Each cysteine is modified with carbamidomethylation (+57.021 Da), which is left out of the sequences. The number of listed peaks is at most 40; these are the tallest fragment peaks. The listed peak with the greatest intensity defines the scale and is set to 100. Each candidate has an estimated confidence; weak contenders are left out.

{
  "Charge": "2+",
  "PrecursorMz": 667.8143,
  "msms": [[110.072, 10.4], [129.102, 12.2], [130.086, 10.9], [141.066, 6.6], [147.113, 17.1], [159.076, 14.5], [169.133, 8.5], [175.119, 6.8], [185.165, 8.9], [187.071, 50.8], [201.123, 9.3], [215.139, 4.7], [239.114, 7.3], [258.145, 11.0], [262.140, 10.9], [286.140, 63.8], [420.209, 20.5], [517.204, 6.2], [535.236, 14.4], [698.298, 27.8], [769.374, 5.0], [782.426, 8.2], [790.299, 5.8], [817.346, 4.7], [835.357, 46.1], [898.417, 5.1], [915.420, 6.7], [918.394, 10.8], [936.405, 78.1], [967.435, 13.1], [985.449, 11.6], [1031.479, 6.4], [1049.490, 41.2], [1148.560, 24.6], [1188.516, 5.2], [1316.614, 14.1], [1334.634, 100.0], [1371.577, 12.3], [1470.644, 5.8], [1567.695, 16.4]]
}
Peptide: GEVITHYN[+0.9840]GTDK
Estimated confidence: 99%
Elemental formula: C57H87N15O22; Explained intensity: 68%; Organism: Spodoptera frugiperda; Neutral mass: 1333.614 Da; Order not fixed by the main ion series: G1-E2, G9-T10
Peak labels: 110.072 -> Imm-H; 129.102 -> y1-H2O; 130.086 -> y1-NH3; 147.113 -> y1; 159.076 -> a2; 187.071 -> b2; 215.139 -> internal IT; 239.114 -> internal TH; 258.145 -> a3; 262.140 -> y2; 286.140 -> b3; 420.209 -> y4; 517.204 -> internal THYN[+0.9840]; 535.236 -> y5; 698.298 -> y6; 817.346 -> y7-H2O; 835.357 -> y7; 915.420 -> b8; 918.394 -> y8-H2O; 936.405 -> y8; 1031.479 -> y9-H2O; 1049.490 -> y9; 1148.560 -> y10; 1188.516 -> b11

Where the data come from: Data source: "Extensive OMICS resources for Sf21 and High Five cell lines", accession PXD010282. Species in the dataset: Spodoptera frugiperda and Trichoplusia ni. Conditions of this sample: strain: Sf21; material: cells; extract: tryptic peptides, high pH reversed-phase prefractionated; method: MaxQuant Andromeda peak list, HCD FTMS. Proteolysis: trypsin. Charge deconvolution was applied to those fragments whose charge was readable.